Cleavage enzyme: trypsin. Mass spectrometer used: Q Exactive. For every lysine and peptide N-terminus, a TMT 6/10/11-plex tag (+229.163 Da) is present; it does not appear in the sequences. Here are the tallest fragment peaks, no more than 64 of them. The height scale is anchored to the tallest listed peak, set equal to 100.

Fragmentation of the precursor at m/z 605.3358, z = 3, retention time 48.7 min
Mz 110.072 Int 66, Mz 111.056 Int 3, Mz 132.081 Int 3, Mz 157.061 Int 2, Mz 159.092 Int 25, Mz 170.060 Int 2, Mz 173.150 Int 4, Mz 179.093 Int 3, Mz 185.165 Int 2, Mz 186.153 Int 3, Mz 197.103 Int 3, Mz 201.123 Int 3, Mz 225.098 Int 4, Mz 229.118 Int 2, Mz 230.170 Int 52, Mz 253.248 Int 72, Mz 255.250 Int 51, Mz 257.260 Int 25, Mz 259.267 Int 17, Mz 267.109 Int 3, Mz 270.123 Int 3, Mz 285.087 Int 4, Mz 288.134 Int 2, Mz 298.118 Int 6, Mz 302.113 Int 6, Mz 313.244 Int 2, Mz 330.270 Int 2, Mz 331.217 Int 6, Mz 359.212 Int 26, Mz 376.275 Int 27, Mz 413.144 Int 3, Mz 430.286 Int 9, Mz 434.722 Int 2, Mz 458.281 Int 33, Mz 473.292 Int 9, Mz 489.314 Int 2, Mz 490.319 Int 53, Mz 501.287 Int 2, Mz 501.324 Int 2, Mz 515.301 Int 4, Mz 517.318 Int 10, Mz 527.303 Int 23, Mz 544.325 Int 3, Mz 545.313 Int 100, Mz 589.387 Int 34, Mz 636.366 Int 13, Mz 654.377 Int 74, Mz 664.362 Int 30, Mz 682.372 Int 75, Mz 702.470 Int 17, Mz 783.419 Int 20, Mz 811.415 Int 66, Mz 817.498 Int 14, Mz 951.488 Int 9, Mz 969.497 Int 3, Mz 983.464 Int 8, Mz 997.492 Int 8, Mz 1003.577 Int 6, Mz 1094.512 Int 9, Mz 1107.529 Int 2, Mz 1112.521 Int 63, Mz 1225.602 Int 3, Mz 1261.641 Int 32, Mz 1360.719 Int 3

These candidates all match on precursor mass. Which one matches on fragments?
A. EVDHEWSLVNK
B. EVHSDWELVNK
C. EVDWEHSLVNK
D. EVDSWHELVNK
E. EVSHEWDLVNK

Select E (EVSHEWDLVNK).

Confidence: almost certain
Assignments:
110.072: Imm-H
159.092: Imm-W
197.103: int(SH-CO)
201.123: int(DL-CO)
225.098: int(SH)
229.118: int(DL)
230.170: tag ion
267.109: int(HE)
302.113: int(WD)
331.217: a1
359.212: b1
376.275: y1
430.286: a2
458.281: b2
473.292: y2-NH3
490.319: y2
517.318: a3
527.303: b3-H2O
545.313: b3
589.387: y3
654.377: a4
664.362: b4-H2O
682.372: b4
702.470: y4
783.419: a5
811.415: b5
817.498: y5
969.497: a6
997.492: b6
1003.577: y6
1094.512: b7-H2O
1112.521: b7
1225.602: b8